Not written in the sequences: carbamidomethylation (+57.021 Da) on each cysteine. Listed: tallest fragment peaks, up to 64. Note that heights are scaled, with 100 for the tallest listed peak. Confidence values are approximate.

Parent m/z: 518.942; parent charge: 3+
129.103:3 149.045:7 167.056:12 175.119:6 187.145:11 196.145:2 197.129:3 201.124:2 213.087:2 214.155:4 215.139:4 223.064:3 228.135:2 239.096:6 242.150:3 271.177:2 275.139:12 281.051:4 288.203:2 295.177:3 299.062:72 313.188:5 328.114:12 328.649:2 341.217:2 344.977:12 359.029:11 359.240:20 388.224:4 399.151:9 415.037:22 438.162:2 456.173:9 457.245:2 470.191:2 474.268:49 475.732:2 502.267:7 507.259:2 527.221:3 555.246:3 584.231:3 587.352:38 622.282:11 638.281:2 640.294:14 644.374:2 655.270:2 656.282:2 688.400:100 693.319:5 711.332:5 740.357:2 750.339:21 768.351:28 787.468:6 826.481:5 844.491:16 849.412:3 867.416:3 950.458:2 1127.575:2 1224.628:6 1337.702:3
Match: QIAPDDAGVTLDALR
Confidence: 99%
Alternative assignments: -
Theoretical neutral mass: 1553.8049 Da | Share of listed intensity explained: 68% | Bond coverage: 11 of 14 | Protein: Plastin-3 (LOC113498282, A0A7E5W093) | Residues: 318-332 | Protein's organism: Trichoplusia ni | Neutral mass: 1553.804 Da | Order not fixed by the main ion series: Q1-I2, P4-D6
What each peak is: 688.400 y6, 474.268 y4, 587.352 y5, 768.351 b8, 750.339 b8-H2O, 359.240 y3, 844.491 y8, 640.294 b6, 328.114 int. PDD, 187.145 int. TL-CO, 622.282 b6-H2O, 399.151 int. APDD, 456.173 int. PDDAG, 1224.628 y12-H2O, 787.468 y7, 175.119 y1, 711.332 b7, 826.481 y8-H2O, 313.188 b3, 693.319 b7-H2O, 214.155 a2, 215.139 int. TL, 867.416 b9, 295.177 b3-H2O, 849.412 b9-H2O, 197.129 int. TL-H2O, 242.150 b2, 555.246 int. PDDAGV, 950.458 b10-H2O, 228.135 int. AGV, 457.245 y4-NH3, 740.357 a8, 1127.575 y11-H2O, 213.087 int. PD, 288.203 y2, 507.259 b5-H2O, 271.177 y2-NH3, 201.124 int. VT

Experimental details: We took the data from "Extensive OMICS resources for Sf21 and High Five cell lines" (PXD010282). Species in the dataset: Spodoptera frugiperda and Trichoplusia ni. Conditions of this sample: strain: High Five; material: cells; extract: tryptic peptides, high pH reversed-phase prefractionated; method: MaxQuant Andromeda peak list, HCD FTMS. enzyme=trypsin. Note that fragments of known charge are reported as if singly charged.